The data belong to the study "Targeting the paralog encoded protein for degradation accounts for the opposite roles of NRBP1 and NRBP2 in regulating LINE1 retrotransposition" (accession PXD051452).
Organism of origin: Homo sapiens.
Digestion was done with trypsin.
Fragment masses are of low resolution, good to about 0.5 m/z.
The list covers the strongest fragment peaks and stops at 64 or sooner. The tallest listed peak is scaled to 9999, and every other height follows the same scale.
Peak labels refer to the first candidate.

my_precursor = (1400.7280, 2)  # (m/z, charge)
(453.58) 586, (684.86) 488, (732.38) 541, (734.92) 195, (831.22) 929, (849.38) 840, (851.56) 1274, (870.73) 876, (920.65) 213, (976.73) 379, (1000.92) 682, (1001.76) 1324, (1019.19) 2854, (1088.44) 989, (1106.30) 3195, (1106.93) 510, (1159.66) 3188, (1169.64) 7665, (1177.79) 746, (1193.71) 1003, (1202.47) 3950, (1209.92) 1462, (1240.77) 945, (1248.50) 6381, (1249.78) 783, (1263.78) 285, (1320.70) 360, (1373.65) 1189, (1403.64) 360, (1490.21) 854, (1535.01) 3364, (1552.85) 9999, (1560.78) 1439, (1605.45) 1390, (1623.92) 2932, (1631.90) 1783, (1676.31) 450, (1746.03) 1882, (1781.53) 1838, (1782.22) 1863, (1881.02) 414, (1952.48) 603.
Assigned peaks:
| m/z | ion |
|---|---|
| 1169.64 | y13 |
| 1240.77 | y14 |
| 1552.85 | y18 |
| 1623.92 | y19 |
| 1881.02 | y22 |
| 976.73 | y23^2+ |
| 1202.47 | y29^2+ |
| 849.38 | b10 |
| 920.65 | b11 |
| 1106.93 | b13 |
| 1177.79 | b14 |
| 1248.50 | b15 |
| 1560.78 | b19 |
| 1631.90 | b20 |
| 1193.71 | y29-H2O^2+ |
| 732.38 | b9-H2O |
| 1088.44 | b13-H2O |
| 1159.66 | b14-H2O |
| 1001.76 | b12-H2O or y11 |
| 1782.22 | y21 or b22-H2O |
Match: (+26)-LASVPAGGAVAVSAAPGSAAPAAGSAPAAAEEK
Assignment confidence: possible
Observed mass: 2799.441 Da